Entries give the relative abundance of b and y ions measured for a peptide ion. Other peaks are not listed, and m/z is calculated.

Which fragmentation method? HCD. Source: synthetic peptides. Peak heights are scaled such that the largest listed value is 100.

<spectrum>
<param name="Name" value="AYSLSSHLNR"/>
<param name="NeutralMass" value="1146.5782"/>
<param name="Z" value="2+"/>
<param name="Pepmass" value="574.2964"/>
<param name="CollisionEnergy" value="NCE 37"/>
<peaks>
<pt moz="175.119" y="64" ion="y1"/>
<pt moz="235.108" y="53" ion="b2"/>
<pt moz="322.140" y="25" ion="b3"/>
<pt moz="357.188" y="9" ion="y6^2"/>
<pt moz="402.246" y="10" ion="y3"/>
<pt moz="539.305" y="24" ion="y4"/>
<pt moz="626.337" y="36" ion="y5"/>
<pt moz="713.369" y="100" ion="y6"/>
<pt moz="826.453" y="36" ion="y7"/>
<pt moz="913.485" y="93" ion="y8"/>
</peaks>
</spectrum>

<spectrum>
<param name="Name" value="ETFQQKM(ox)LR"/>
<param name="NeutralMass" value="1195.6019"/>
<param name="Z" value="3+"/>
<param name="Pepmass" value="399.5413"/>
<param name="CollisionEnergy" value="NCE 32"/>
<peaks>
<pt moz="175.119" y="100" ion="y1"/>
<pt moz="282.170" y="20" ion="y4^2"/>
<pt moz="288.203" y="98" ion="y2"/>
<pt moz="346.200" y="8" ion="y5^2"/>
<pt moz="410.229" y="18" ion="y6^2"/>
<pt moz="435.238" y="90" ion="y3"/>
<pt moz="483.763" y="65" ion="y7^2"/>
<pt moz="534.287" y="10" ion="y8^2"/>
<pt moz="563.333" y="63" ion="y4"/>
<pt moz="691.392" y="69" ion="y5"/>
<pt moz="819.451" y="14" ion="y6"/>
</peaks>
</spectrum>

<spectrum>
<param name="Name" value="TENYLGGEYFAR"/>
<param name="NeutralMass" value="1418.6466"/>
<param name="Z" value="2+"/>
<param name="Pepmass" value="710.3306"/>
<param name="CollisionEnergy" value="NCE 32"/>
<peaks>
<pt moz="175.119" y="8" ion="y1"/>
<pt moz="231.098" y="36" ion="b2"/>
<pt moz="246.156" y="4" ion="y2"/>
<pt moz="345.140" y="34" ion="b3"/>
<pt moz="393.224" y="4" ion="y3"/>
<pt moz="508.204" y="11" ion="b4"/>
<pt moz="556.288" y="11" ion="y4"/>
<pt moz="621.288" y="1" ion="b5"/>
<pt moz="685.330" y="3" ion="y5"/>
<pt moz="742.352" y="15" ion="y6"/>
<pt moz="799.373" y="100" ion="y7"/>
<pt moz="912.457" y="50" ion="y8"/>
<pt moz="1075.521" y="14" ion="y9"/>
<pt moz="1189.564" y="15" ion="y10"/>
</peaks>
</spectrum>

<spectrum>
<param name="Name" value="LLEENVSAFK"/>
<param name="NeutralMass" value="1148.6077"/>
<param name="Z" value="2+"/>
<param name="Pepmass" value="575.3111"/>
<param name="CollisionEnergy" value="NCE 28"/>
<peaks>
<pt moz="147.113" y="5" ion="y1"/>
<pt moz="227.175" y="31" ion="b2"/>
<pt moz="294.181" y="8" ion="y2"/>
<pt moz="356.218" y="5" ion="b3"/>
<pt moz="365.218" y="6" ion="y3"/>
<pt moz="452.250" y="18" ion="y4"/>
<pt moz="462.227" y="2" ion="y8^2"/>
<pt moz="485.261" y="1" ion="b4"/>
<pt moz="518.769" y="6" ion="y9^2"/>
<pt moz="551.319" y="5" ion="y5"/>
<pt moz="665.362" y="14" ion="y6"/>
<pt moz="698.372" y="1" ion="b6"/>
<pt moz="794.404" y="26" ion="y7"/>
<pt moz="923.447" y="100" ion="y8"/>
<pt moz="1036.531" y="20" ion="y9"/>
</peaks>
</spectrum>

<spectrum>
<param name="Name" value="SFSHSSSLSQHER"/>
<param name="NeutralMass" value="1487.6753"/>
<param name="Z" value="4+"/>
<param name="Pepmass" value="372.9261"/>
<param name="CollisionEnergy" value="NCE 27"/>
<peaks>
<pt moz="175.119" y="31" ion="y1"/>
<pt moz="221.114" y="30" ion="y3^2"/>
<pt moz="230.103" y="2" ion="b4^2"/>
<pt moz="235.108" y="16" ion="b2"/>
<pt moz="285.143" y="4" ion="y4^2"/>
<pt moz="286.147" y="3" ion="y7^3"/>
<pt moz="304.162" y="42" ion="y2"/>
<pt moz="328.659" y="41" ion="y5^2"/>
<pt moz="344.169" y="2" ion="y9^3"/>
<pt moz="385.201" y="19" ion="y6^2"/>
<pt moz="389.855" y="54" ion="y10^3"/>
<pt moz="417.193" y="2" ion="b8^2"/>
<pt moz="418.866" y="78" ion="y11^3"/>
<pt moz="428.717" y="23" ion="y7^2"/>
<pt moz="441.220" y="100" ion="y3"/>
<pt moz="459.199" y="7" ion="b4"/>
<pt moz="467.888" y="20" ion="y12^3"/>
<pt moz="472.233" y="26" ion="y8^2"/>
<pt moz="515.749" y="55" ion="y9^2"/>
<pt moz="546.231" y="4" ion="b5"/>
<pt moz="569.279" y="41" ion="y4"/>
<pt moz="584.279" y="14" ion="y10^2"/>
<pt moz="627.795" y="4" ion="y11^2"/>
<pt moz="633.263" y="7" ion="b6"/>
<pt moz="656.311" y="94" ion="y5"/>
<pt moz="720.295" y="3" ion="b7"/>
<pt moz="769.395" y="16" ion="y6"/>
<pt moz="833.379" y="2" ion="b8"/>
<pt moz="856.427" y="15" ion="y7"/>
<pt moz="943.459" y="6" ion="y8"/>
<pt moz="1030.491" y="7" ion="y9"/>
</peaks>
</spectrum>

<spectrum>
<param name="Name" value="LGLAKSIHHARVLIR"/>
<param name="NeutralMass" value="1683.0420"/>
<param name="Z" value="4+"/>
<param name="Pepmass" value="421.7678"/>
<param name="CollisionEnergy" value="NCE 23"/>
<peaks>
<pt moz="171.113" y="6" ion="b2"/>
<pt moz="175.119" y="1" ion="y1"/>
<pt moz="284.197" y="1" ion="b3"/>
<pt moz="288.856" y="2" ion="y7^3"/>
<pt moz="334.542" y="3" ion="y8^3"/>
<pt moz="364.250" y="1" ion="y6^2"/>
<pt moz="410.756" y="2" ion="b8^2"/>
<pt moz="432.780" y="8" ion="y7^2"/>
<pt moz="443.946" y="5" ion="y11^3"/>
<pt moz="467.625" y="18" ion="y12^3"/>
<pt moz="501.309" y="4" ion="y8^2"/>
<pt moz="505.319" y="21" ion="y13^3"/>
<pt moz="524.327" y="100" ion="y14^3"/>
<pt moz="557.851" y="1" ion="y9^2"/>
<pt moz="601.367" y="10" ion="y10^2"/>
<pt moz="665.415" y="3" ion="y11^2"/>
<pt moz="700.933" y="2" ion="y12^2"/>
</peaks>
</spectrum>

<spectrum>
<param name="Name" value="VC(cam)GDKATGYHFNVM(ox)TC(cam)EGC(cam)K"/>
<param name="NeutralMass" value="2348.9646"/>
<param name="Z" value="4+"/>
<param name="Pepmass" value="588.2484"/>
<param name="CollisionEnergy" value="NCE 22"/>
<peaks>
<pt moz="260.106" y="25" ion="b2"/>
<pt moz="327.123" y="10" ion="y5^2"/>
<pt moz="364.165" y="25" ion="y3"/>
<pt moz="377.647" y="25" ion="y6^2"/>
<pt moz="450.868" y="20" ion="b12^3"/>
<pt moz="451.164" y="15" ion="y7^2"/>
<pt moz="483.891" y="40" ion="b13^3"/>
<pt moz="493.208" y="50" ion="y4"/>
<pt moz="500.698" y="10" ion="y8^2"/>
<pt moz="532.903" y="95" ion="b14^3"/>
<pt moz="545.243" y="10" ion="b10^2"/>
<pt moz="566.585" y="35" ion="b15^3"/>
<pt moz="653.238" y="40" ion="y5"/>
<pt moz="675.798" y="30" ion="b12^2"/>
<pt moz="697.629" y="65" ion="y18^3"/>
<pt moz="725.333" y="100" ion="b13^2"/>
<pt moz="750.973" y="65" ion="y19^3"/>
<pt moz="754.286" y="95" ion="y6"/>
<pt moz="798.850" y="40" ion="b14^2"/>
<pt moz="849.374" y="15" ion="b15^2"/>
<pt moz="901.321" y="10" ion="y7"/>
</peaks>
</spectrum>

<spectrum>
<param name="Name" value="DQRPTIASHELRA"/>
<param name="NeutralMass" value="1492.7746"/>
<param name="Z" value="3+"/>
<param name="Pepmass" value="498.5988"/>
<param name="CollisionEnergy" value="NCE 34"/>
<peaks>
<pt moz="200.601" y="2" ion="b3^2"/>
<pt moz="244.093" y="7" ion="b2"/>
<pt moz="246.156" y="4" ion="y2"/>
<pt moz="299.651" y="11" ion="b5^2"/>
<pt moz="313.174" y="87" ion="y5^2"/>
<pt moz="356.193" y="4" ion="b6^2"/>
<pt moz="356.690" y="48" ion="y6^2"/>
<pt moz="359.240" y="52" ion="y3"/>
<pt moz="391.711" y="7" ion="b7^2"/>
<pt moz="392.209" y="22" ion="y7^2"/>
<pt moz="400.194" y="17" ion="b3"/>
<pt moz="435.227" y="3" ion="b8^2"/>
<pt moz="448.751" y="5" ion="y8^2"/>
<pt moz="488.283" y="100" ion="y4"/>
<pt moz="499.275" y="36" ion="y9^2"/>
<pt moz="503.757" y="5" ion="b9^2"/>
<pt moz="547.801" y="12" ion="y10^2"/>
<pt moz="568.278" y="5" ion="b10^2"/>
<pt moz="598.294" y="62" ion="b5"/>
<pt moz="625.342" y="53" ion="y5"/>
<pt moz="625.852" y="6" ion="y11^2"/>
<pt moz="711.378" y="35" ion="b6"/>
<pt moz="712.374" y="79" ion="y6"/>
<pt moz="782.416" y="22" ion="b7"/>
<pt moz="783.411" y="47" ion="y7"/>
<pt moz="869.448" y="28" ion="b8"/>
<pt moz="896.495" y="2" ion="y8"/>
<pt moz="997.543" y="1" ion="y9"/>
</peaks>
</spectrum>

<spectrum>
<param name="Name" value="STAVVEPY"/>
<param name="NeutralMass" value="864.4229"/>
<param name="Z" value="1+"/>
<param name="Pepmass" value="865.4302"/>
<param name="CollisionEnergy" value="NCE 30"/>
<peaks>
<pt moz="182.081" y="34" ion="y1"/>
<pt moz="189.087" y="4" ion="b2"/>
<pt moz="260.124" y="42" ion="b3"/>
<pt moz="279.134" y="100" ion="y2"/>
<pt moz="359.193" y="98" ion="b4"/>
<pt moz="408.177" y="8" ion="y3"/>
<pt moz="458.261" y="35" ion="b5"/>
<pt moz="587.304" y="12" ion="b6"/>
</peaks>
</spectrum>

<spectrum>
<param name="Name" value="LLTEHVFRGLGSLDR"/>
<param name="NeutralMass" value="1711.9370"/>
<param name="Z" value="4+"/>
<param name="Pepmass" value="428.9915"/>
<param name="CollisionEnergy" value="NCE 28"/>
<peaks>
<pt moz="175.119" y="19" ion="y1"/>
<pt moz="227.175" y="8" ion="b2"/>
<pt moz="290.146" y="3" ion="y2"/>
<pt moz="403.230" y="3" ion="y3"/>
<pt moz="419.567" y="100" ion="y11^3"/>
<pt moz="437.249" y="6" ion="y8^2"/>
<pt moz="462.581" y="15" ion="y12^3"/>
<pt moz="490.262" y="16" ion="y4"/>
<pt moz="496.264" y="100" ion="y13^3"/>
<pt moz="510.783" y="51" ion="y9^2"/>
<pt moz="533.958" y="89" ion="y14^3"/>
<pt moz="547.283" y="13" ion="y5"/>
<pt moz="560.317" y="72" ion="y10^2"/>
<pt moz="628.847" y="91" ion="y11^2"/>
<pt moz="693.368" y="41" ion="y12^2"/>
<pt moz="717.389" y="7" ion="y7"/>
<pt moz="743.892" y="34" ion="y13^2"/>
</peaks>
</spectrum>

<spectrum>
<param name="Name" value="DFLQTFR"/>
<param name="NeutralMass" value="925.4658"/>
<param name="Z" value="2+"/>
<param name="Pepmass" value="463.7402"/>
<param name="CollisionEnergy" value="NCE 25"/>
<peaks>
<pt moz="175.119" y="6" ion="y1"/>
<pt moz="263.103" y="67" ion="b2"/>
<pt moz="276.150" y="1" ion="y4^2"/>
<pt moz="322.187" y="7" ion="y2"/>
<pt moz="332.692" y="17" ion="y5^2"/>
<pt moz="376.187" y="9" ion="b3"/>
<pt moz="406.227" y="2" ion="y6^2"/>
<pt moz="423.235" y="42" ion="y3"/>
<pt moz="551.294" y="93" ion="y4"/>
<pt moz="664.378" y="100" ion="y5"/>
</peaks>
</spectrum>

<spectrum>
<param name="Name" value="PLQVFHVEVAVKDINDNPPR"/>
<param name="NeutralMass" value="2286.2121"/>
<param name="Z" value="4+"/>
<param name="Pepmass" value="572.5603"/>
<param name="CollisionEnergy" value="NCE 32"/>
<peaks>
<pt moz="175.119" y="15" ion="y1"/>
<pt moz="185.116" y="8" ion="y3^2"/>
<pt moz="211.144" y="48" ion="b2"/>
<pt moz="272.172" y="14" ion="y2"/>
<pt moz="339.203" y="34" ion="b3"/>
<pt moz="361.703" y="55" ion="b6^2"/>
<pt moz="369.224" y="98" ion="y3"/>
<pt moz="411.237" y="12" ion="b7^2"/>
<pt moz="438.271" y="16" ion="b4"/>
<pt moz="475.758" y="21" ion="b8^2"/>
<pt moz="483.267" y="100" ion="y4"/>
<pt moz="488.273" y="12" ion="b13^3"/>
<pt moz="525.293" y="17" ion="b9^2"/>
<pt moz="525.968" y="3" ion="b14^3"/>
<pt moz="534.775" y="37" ion="y9^2"/>
<pt moz="560.811" y="15" ion="b10^2"/>
<pt moz="568.301" y="31" ion="y15^3"/>
<pt moz="584.309" y="14" ion="y10^2"/>
<pt moz="585.340" y="20" ion="b5"/>
<pt moz="598.294" y="35" ion="y5"/>
<pt moz="602.325" y="9" ion="b16^3"/>
<pt moz="617.323" y="16" ion="y16^3"/>
<pt moz="619.828" y="24" ion="y11^2"/>
<pt moz="650.346" y="21" ion="y17^3"/>
<pt moz="669.362" y="34" ion="y12^2"/>
<pt moz="693.032" y="33" ion="y18^3"/>
<pt moz="712.337" y="69" ion="y6"/>
<pt moz="722.398" y="26" ion="b6"/>
<pt moz="730.727" y="36" ion="y19^3"/>
<pt moz="733.884" y="50" ion="y13^2"/>
<pt moz="783.418" y="40" ion="y14^2"/>
<pt moz="788.448" y="2" ion="b14^2"/>
<pt moz="821.467" y="4" ion="b7"/>
<pt moz="825.421" y="32" ion="y7"/>
<pt moz="851.947" y="19" ion="y15^2"/>
<pt moz="902.983" y="2" ion="b16^2"/>
<pt moz="925.481" y="26" ion="y16^2"/>
<pt moz="940.448" y="70" ion="y8"/>
<pt moz="950.509" y="4" ion="b8"/>
<pt moz="975.016" y="12" ion="y17^2"/>
<pt moz="1049.578" y="3" ion="b9"/>
<pt moz="1068.543" y="32" ion="y9"/>
<pt moz="1120.615" y="8" ion="b10"/>
<pt moz="1167.612" y="11" ion="y10"/>
<pt moz="1219.683" y="7" ion="b11"/>
<pt moz="1238.649" y="10" ion="y11"/>
<pt moz="1337.717" y="4" ion="y12"/>
<pt moz="1565.828" y="2" ion="y14"/>
</peaks>
</spectrum>

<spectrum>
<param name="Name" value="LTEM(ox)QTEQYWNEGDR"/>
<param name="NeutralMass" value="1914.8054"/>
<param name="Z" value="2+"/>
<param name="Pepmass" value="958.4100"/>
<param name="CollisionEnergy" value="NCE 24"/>
<peaks>
<pt moz="175.119" y="16" ion="y1"/>
<pt moz="215.139" y="13" ion="b2"/>
<pt moz="290.146" y="4" ion="y2"/>
<pt moz="344.182" y="10" ion="b3"/>
<pt moz="347.167" y="47" ion="y3"/>
<pt moz="476.210" y="26" ion="y4"/>
<pt moz="491.217" y="16" ion="b4"/>
<pt moz="590.253" y="77" ion="y5"/>
<pt moz="619.276" y="22" ion="b5"/>
<pt moz="720.323" y="12" ion="b6"/>
<pt moz="776.332" y="100" ion="y6"/>
<pt moz="786.823" y="20" ion="y12^2"/>
<pt moz="849.366" y="12" ion="b7"/>
<pt moz="851.344" y="24" ion="y13^2"/>
<pt moz="901.868" y="12" ion="y14^2"/>
<pt moz="939.396" y="79" ion="y7"/>
<pt moz="977.424" y="16" ion="b8"/>
<pt moz="1067.454" y="67" ion="y8"/>
<pt moz="1140.488" y="20" ion="b9"/>
<pt moz="1196.497" y="56" ion="y9"/>
<pt moz="1297.544" y="58" ion="y10"/>
<pt moz="1326.567" y="14" ion="b10"/>
<pt moz="1425.603" y="31" ion="y11"/>
<pt moz="1569.653" y="9" ion="b12"/>
<pt moz="1572.638" y="12" ion="y12"/>
<pt moz="1701.681" y="5" ion="y13"/>
</peaks>
</spectrum>

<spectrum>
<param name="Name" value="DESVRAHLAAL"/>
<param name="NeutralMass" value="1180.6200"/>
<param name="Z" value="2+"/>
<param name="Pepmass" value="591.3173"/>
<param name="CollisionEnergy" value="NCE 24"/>
<peaks>
<pt moz="132.102" y="3" ion="y1"/>
<pt moz="203.139" y="7" ion="y2"/>
<pt moz="245.077" y="3" ion="b2"/>
<pt moz="274.176" y="4" ion="y3"/>
<pt moz="387.260" y="5" ion="y4"/>
<pt moz="398.191" y="14" ion="b7^2"/>
<pt moz="454.733" y="31" ion="b8^2"/>
<pt moz="469.283" y="4" ion="y9^2"/>
<pt moz="490.251" y="97" ion="b9^2"/>
<pt moz="524.319" y="2" ion="y5"/>
<pt moz="525.770" y="100" ion="b10^2"/>
<pt moz="533.804" y="9" ion="y10^2"/>
<pt moz="587.278" y="2" ion="b5"/>
<pt moz="658.315" y="2" ion="b6"/>
<pt moz="751.457" y="2" ion="y7"/>
<pt moz="795.374" y="15" ion="b7"/>
<pt moz="908.458" y="9" ion="b8"/>
<pt moz="937.558" y="3" ion="y9"/>
<pt moz="979.496" y="4" ion="b9"/>
<pt moz="1050.533" y="1" ion="b10"/>
</peaks>
</spectrum>